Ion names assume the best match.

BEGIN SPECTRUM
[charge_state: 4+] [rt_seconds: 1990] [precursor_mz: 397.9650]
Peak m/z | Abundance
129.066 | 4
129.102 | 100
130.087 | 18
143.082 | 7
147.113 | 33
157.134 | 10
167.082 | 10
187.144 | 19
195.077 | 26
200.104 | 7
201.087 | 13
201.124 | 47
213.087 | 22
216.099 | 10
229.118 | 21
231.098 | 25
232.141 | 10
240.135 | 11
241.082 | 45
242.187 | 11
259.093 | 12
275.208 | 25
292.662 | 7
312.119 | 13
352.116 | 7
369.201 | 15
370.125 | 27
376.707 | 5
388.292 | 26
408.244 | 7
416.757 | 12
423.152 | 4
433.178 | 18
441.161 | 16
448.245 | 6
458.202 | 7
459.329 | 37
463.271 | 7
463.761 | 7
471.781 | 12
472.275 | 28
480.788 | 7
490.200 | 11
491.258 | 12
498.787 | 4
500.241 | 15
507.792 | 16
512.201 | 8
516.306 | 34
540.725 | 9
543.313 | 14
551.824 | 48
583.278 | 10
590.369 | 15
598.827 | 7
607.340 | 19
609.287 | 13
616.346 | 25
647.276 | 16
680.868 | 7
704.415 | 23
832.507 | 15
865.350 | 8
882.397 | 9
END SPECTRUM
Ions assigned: 147.113 y(1) | 275.208 y(2) | 388.292 y(3) | 459.329 y(4) | 590.369 y(5) | 704.415 y(6) | 832.507 y(7) | 416.757 y(7)^2 | 480.788 y(8)^2 | 516.306 y(9)^2 | 551.824 y(10)^2 | 616.346 y(11)^2 | 680.868 y(12)^2 | 229.118 b(2) | 500.241 b(9)^2 | 129.102 y(1)-H2O | 130.087 y(1)-NH3 | 408.244 y(7)-NH3^2 | 472.275 y(8)-NH3^2 | 507.792 y(9)-NH3^2 | 543.313 y(10)-NH3^2 | 607.340 y(11)-H2O^2 | 201.124 a(2) | 143.082 internal AA | 200.104 internal AQ | 201.087 internal EA | 231.098 internal EE-CO | 241.082 internal EE-H2O | 242.187 internal LK | 259.093 internal EE
Top candidate: VEEEAAQKNMALKK
Confidence in the match: very high
Alternative assignments: none close
Molecular formula: C67H117N19O23S; Calculated monoisotopic mass: 1587.8290 Da; Precursor mass error: +1.2 ppm; Intensity explained: 65%; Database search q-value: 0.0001; Organism: Homo sapiens; Precursor neutral mass: 1587.831 Da; Residues the ladder does not order: V1-E2

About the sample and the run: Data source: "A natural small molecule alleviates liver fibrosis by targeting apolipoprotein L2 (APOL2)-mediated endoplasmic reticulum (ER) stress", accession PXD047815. The sample analysed here came from Homo sapiens. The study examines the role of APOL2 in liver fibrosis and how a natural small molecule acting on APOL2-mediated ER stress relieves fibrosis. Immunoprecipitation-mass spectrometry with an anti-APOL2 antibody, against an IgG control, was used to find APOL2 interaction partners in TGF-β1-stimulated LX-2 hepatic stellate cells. Sample conditions: strain: LX-2; material: cell lysate; treatment: TGF-β1. The proteins had been digested by trypsin. Measured on Q Exactive (HCD).